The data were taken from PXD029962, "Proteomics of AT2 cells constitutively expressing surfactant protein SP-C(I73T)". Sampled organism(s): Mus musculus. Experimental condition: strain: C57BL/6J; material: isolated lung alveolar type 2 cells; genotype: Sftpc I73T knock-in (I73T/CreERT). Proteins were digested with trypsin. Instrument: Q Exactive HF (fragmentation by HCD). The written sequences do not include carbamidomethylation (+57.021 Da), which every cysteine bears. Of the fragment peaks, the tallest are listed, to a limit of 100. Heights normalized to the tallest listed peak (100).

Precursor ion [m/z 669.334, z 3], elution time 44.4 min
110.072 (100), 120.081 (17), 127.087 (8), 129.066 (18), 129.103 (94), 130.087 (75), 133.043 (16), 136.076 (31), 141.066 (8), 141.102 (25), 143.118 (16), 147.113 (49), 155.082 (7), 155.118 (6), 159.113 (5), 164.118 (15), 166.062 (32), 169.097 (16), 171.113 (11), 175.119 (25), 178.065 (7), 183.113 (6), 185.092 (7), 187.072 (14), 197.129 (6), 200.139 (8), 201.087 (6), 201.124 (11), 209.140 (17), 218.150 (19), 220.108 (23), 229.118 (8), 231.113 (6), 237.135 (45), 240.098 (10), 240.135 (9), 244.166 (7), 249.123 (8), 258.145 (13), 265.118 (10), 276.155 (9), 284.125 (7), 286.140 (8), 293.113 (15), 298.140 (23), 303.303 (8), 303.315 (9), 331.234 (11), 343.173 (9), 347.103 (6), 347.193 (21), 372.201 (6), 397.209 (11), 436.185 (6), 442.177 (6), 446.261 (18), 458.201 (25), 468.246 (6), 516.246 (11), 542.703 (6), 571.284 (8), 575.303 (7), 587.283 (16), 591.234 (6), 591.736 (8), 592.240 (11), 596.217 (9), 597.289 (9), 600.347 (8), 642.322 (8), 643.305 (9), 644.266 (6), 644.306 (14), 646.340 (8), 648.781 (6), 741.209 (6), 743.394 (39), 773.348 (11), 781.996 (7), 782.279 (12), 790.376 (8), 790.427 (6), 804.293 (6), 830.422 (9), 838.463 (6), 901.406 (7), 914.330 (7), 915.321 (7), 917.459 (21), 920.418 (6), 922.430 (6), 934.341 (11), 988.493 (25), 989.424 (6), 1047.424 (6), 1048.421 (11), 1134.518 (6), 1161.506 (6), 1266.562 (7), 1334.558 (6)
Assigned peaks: y1 147.113, y2 276.155, y3 347.193, y4 446.261, y5 575.303, y6 646.340, y7 743.394, y7 2+ 372.201, y8 830.422, y9 917.459, y10 988.493, y1-H2O 129.103, y1-NH3 130.087, y2-H2O 258.145, b4-H2O 516.246, b5-H2O 587.283, b6-H2O 644.306, b7-H2O 773.348, b8-H2O 901.406, a2 249.123, internal-PAE 298.140, internal-PAEV 397.209, internal-PAEVA 468.246, internal-PAEVAE 597.289, F immonium 120.081
Sequence: EFKEAGEQVASSPAEVAEK
Match confidence: 99%
Alternative assignments: none close
Calculated monoisotopic mass: 2004.9640 Da | Share of listed intensity explained: 37% | Bond coverage: 10 of 18 | Source protein: 3-hydroxyisobutyrate dehydrogenase, mitochondrial (Hibadh, Q99L13) | Species: Mus musculus | Observed mass: 2004.980 Da